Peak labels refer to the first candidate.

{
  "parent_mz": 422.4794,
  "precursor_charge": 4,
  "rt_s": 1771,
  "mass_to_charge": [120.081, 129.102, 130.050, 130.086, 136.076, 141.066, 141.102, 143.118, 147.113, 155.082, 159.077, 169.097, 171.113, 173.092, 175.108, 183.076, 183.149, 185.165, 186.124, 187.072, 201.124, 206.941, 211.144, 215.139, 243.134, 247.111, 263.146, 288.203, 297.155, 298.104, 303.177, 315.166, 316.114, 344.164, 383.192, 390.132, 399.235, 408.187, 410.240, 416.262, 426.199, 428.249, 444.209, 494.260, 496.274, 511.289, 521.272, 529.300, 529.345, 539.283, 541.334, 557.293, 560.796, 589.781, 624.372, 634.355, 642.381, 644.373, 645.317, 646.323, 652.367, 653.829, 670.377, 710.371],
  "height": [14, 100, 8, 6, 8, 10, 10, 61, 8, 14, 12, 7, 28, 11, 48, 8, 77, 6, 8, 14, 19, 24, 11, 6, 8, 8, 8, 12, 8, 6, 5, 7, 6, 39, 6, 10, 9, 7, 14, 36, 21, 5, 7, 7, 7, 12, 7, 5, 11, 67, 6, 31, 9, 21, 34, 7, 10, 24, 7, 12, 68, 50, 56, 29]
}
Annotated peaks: y1 +K (147.113); y8^2 (496.274); y9^2 +E (560.796); y11^2 +GE (653.829); y12^2 +L (710.371); b2 +VA (171.113); y1-H2O (129.102); y1-NH3 (130.086); y11-NH3^2 (645.317); a2 (143.118); immonium F (120.081)
Top candidate: VAPLGEEFREGARQK
Certainty: 90%
Modified residues: none
Formula: C73H119N23O23
Calculated monoisotopic mass: 1685.8849 Da
Backbone bonds with an ion: 6 of 14
Observed mass: 1685.888 Da

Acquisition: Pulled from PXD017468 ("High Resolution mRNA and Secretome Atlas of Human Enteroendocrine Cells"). The material is from Homo sapiens. Conditioned medium collected 24 h after 10 µM forskolin stimulation; 10 kDa filtrate peptides desalted by C18 and SCX STAGE tips; nano-LC on Poroshell C18 (95 min gradient), Orbitrap HF-X, data-dependent top-15 HCD. Conditions of this sample: material: organoid conditioned medium; treatment: forskolin; dose: 10 µM; time: 24 h secretion after 5 days differentiation; extract: 10 kDa filtrate, endogenous peptides. Proteins were subjected to digestion with trypsin. The spectra were recorded with HCD fragmentation.